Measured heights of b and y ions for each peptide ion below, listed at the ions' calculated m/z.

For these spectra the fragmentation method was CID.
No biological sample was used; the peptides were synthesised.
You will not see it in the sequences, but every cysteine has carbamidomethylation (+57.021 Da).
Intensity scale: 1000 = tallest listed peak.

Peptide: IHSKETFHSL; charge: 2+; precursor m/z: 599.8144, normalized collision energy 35
219.13 / 49 (y2)
251.15 / 659 (b2)
338.18 / 195 (b3)
356.19 / 73 (y3)
474.74 / 24 (y8++)
490.75 / 659 (b8++)
503.26 / 122 (y4)
534.27 / 902 (b9++)
543.27 / 1000 (y9++)
696.37 / 49 (b6)
733.35 / 98 (y6)
843.44 / 98 (b7)
861.45 / 171 (y7)
948.48 / 805 (y8)
980.49 / 73 (b8)

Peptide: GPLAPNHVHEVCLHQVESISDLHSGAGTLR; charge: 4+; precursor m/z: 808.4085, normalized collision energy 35
339.20 / 65 (b4)
371.86 / 32 (y11+++)
399.71 / 97 (y8++)
436.26 / 113 (b5)
438.57 / 32 (y13+++)
446.27 / 48 (y4)
456.26 / 210 (y9++)
517.31 / 32 (y5)
526.77 / 32 (b10++)
557.29 / 48 (y11++)
574.33 / 226 (y6)
576.30 / 48 (b11++)
602.97 / 48 (y17+++)
613.83 / 16 (y12++)
656.32 / 32 (b12++)
657.34 / 81 (y13++)
661.36 / 516 (y7)
669.00 / 16 (b18+++)
687.36 / 16 (b7)
694.01 / 48 (y19+++)
712.86 / 81 (b13++)
721.87 / 97 (y14++)
727.04 / 145 (y20+++)
770.05 / 161 (y21+++)
771.40 / 161 (y15++)
774.04 / 97 (b21+++)
781.39 / 161 (b14++)
786.43 / 81 (b8)
798.42 / 129 (y8)
815.74 / 32 (y22+++)
835.43 / 81 (y16++)
845.42 / 129 (b15++)
848.76 / 16 (y23+++)
857.42 / 129 (b23+++)
886.43 / 161 (b24+++)
894.95 / 210 (b16++)
903.96 / 129 (y17++)
905.44 / 65 (b25+++)
911.51 / 48 (y9)
923.48 / 32 (b9)
929.12 / 32 (b26+++)
932.46 / 81 (y25+++)
948.13 / 16 (b27+++)
959.47 / 403 (b17++)
960.50 / 65 (y18++)
964.81 / 1000 (y26+++)
988.49 / 419 (y27+++)
1002.99 / 32 (b18++)
1019.51 / 48 (b29+++)
1026.53 / 242 (y10)
1040.52 / 65 (y19++)
1052.53 / 65 (b10)
1059.53 / 32 (b19++)
1090.05 / 48 (y20++)
1113.56 / 81 (y11)
1151.60 / 161 (b11)
1160.56 / 693 (b21++)
1217.10 / 306 (b22++)
1223.10 / 81 (y22++)
1341.16 / 16 (y24++)
1424.71 / 32 (b13)
1442.72 / 16 (y14)

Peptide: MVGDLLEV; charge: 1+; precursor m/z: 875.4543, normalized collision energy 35
360.21 / 220 (y3)
403.16 / 40 (b4)
473.30 / 290 (y4)
588.32 / 830 (y5)
629.33 / 30 (b6)
645.35 / 100 (y6)
744.41 / 120 (y7)
758.38 / 1000 (b7)

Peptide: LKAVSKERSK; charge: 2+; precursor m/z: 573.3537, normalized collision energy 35
234.14 / 73 (y2)
242.19 / 219 (b2)
313.22 / 171 (b3)
314.21 / 49 (b6++)
390.25 / 219 (y3)
412.29 / 146 (b4)
417.25 / 98 (y7++)
452.76 / 951 (y8++)
456.78 / 73 (b8++)
499.32 / 195 (b5)
500.30 / 268 (b9++)
516.81 / 756 (y9++)
519.29 / 390 (y4)
627.42 / 171 (b6)
647.38 / 268 (y5)
734.42 / 1000 (y6)
756.46 / 122 (b7)
833.48 / 634 (y7)
904.52 / 1000 (y8)
912.56 / 73 (b8)
999.59 / 122 (b9)

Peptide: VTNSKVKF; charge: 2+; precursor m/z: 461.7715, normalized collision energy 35
166.09 / 197 (y1)
201.12 / 424 (b2)
294.18 / 151 (y2)
315.17 / 45 (b3)
361.71 / 409 (y6++)
379.23 / 318 (b7++)
393.25 / 121 (y3)
402.20 / 167 (b4)
412.24 / 985 (y7++)
521.34 / 91 (y4)
530.29 / 106 (b5)
608.38 / 227 (y5)
629.36 / 288 (b6)
722.42 / 1000 (y6)
757.46 / 273 (b7)
823.47 / 182 (y7)

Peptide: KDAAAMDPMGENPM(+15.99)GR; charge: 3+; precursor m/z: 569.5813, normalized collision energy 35
175.12 / 20 (y1)
232.14 / 70 (y2)
238.62 / 150 (y4++)
244.13 / 20 (b2)
294.64 / 20 (b6++)
295.64 / 110 (y5++)
315.17 / 40 (b3)
352.16 / 20 (b7++)
360.16 / 50 (y6++)
379.18 / 50 (y3)
386.20 / 90 (b4)
388.67 / 200 (y7++)
400.68 / 180 (b8++)
454.19 / 30 (y8++)
457.24 / 150 (b5)
466.20 / 130 (b9++)
476.23 / 910 (y4)
494.71 / 310 (b10++)
502.72 / 1000 (y9++)
559.24 / 360 (b11++)
560.23 / 830 (y10++)
588.28 / 300 (b6)
590.27 / 370 (y5)
616.26 / 810 (b12++)
625.75 / 70 (y11++)
661.27 / 120 (y12++)
664.78 / 80 (b13++)
696.79 / 70 (y13++)
703.31 / 650 (b7)
719.31 / 120 (y6)
732.31 / 110 (y14++)
738.30 / 300 (b14++)
766.81 / 20 (b15++)
776.34 / 430 (y7)
789.82 / 70 (y15++)
800.36 / 90 (b8)
907.38 / 40 (y8)
931.40 / 260 (b9)
988.42 / 50 (b10)
1004.43 / 20 (y9)
1117.47 / 40 (b11)
1119.46 / 20 (y10)
1231.51 / 40 (b12)

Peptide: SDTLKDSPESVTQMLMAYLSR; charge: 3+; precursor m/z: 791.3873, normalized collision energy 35
262.15 / 230 (y2)
304.11 / 20 (b3)
330.66 / 20 (b6++)
370.69 / 20 (y6++)
374.18 / 20 (b7++)
375.24 / 280 (y3)
417.20 / 30 (b4)
422.71 / 20 (b8++)
427.23 / 10 (y7++)
487.23 / 30 (b9++)
530.74 / 50 (b10++)
538.30 / 1000 (y4)
545.29 / 50 (b5)
556.78 / 40 (y9++)
580.28 / 60 (b11++)
607.31 / 70 (y10++)
609.34 / 610 (y5)
630.80 / 160 (b12++)
656.84 / 50 (y11++)
660.32 / 70 (b6)
694.83 / 220 (b13++)
700.36 / 10 (y12++)
740.38 / 660 (y6)
747.35 / 140 (b7)
760.35 / 640 (b14++)
764.88 / 160 (y13++)
813.40 / 50 (y14++)
816.89 / 190 (b15++)
844.40 / 100 (b8)
853.46 / 460 (y7)
856.92 / 50 (y15++)
882.41 / 480 (b16++)
914.43 / 10 (y16++)
917.93 / 720 (b17++)
973.45 / 150 (b9)
984.50 / 260 (y8)
999.46 / 450 (b18++)
1035.02 / 70 (y18++)
1056.01 / 760 (b19++)
1060.48 / 80 (b10)
1085.55 / 40 (y19++)
1099.52 / 310 (b20++)
1112.56 / 120 (y9)
1143.06 / 30 (y20++)
1159.55 / 110 (b11)
1213.61 / 90 (y10)
1260.60 / 40 (b12)
1388.65 / 20 (b13)

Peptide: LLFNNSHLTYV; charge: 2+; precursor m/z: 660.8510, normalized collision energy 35
227.18 / 159 (b2)
281.15 / 536 (y2)
360.19 / 43 (y6++)
374.24 / 58 (b3)
382.20 / 43 (y3)
470.26 / 14 (b8++)
488.29 / 58 (b4)
495.28 / 58 (y4)
520.78 / 217 (b9++)
547.77 / 333 (y9++)
602.33 / 1000 (b5)
604.31 / 101 (y10++)
632.34 / 232 (y5)
689.36 / 14 (b6)
719.37 / 87 (y6)
826.42 / 87 (b7)
833.42 / 72 (y7)
939.50 / 174 (b8)
947.46 / 217 (y8)
1040.55 / 913 (b9)
1094.53 / 594 (y9)
1203.62 / 72 (b10)

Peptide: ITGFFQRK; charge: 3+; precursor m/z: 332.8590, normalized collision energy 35
147.11 / 20 (y1)
215.14 / 120 (b2)
216.14 / 20 (y3++)
289.67 / 10 (y4++)
303.21 / 30 (y2)
363.21 / 10 (y5++)
391.72 / 720 (y6++)
425.73 / 20 (b7++)
442.24 / 1000 (y7++)

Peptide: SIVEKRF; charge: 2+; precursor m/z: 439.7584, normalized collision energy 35
166.09 / 100 (y1)
201.12 / 310 (b2)
300.19 / 70 (b3)
322.19 / 80 (y2)
339.70 / 1000 (y5++)
357.22 / 150 (b6++)
396.24 / 100 (y6++)
429.23 / 50 (b4)
450.28 / 260 (y3)
579.32 / 370 (y4)
678.39 / 750 (y5)
713.43 / 20 (b6)

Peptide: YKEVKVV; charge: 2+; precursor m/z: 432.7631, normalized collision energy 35
217.15 / 280 (y2)
292.17 / 430 (b2)
324.69 / 30 (b5++)
345.25 / 150 (y3)
351.23 / 250 (y6++)
374.22 / 1000 (b6++)
421.21 / 180 (b3)
444.32 / 160 (y4)
520.28 / 140 (b4)
573.36 / 890 (y5)
648.37 / 260 (b5)
701.46 / 80 (y6)
747.44 / 220 (b6)

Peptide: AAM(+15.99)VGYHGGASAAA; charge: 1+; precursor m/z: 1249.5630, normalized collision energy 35
609.27 / 30 (b6)
641.30 / 230 (y8)
746.33 / 280 (b7)
803.35 / 100 (b8)
804.36 / 40 (y9)
860.37 / 70 (b9)
861.38 / 140 (y10)
960.45 / 110 (y11)
1018.44 / 270 (b11)
1089.48 / 670 (b12)
1107.49 / 80 (y12)
1160.52 / 1000 (b13)
1178.53 / 30 (y13)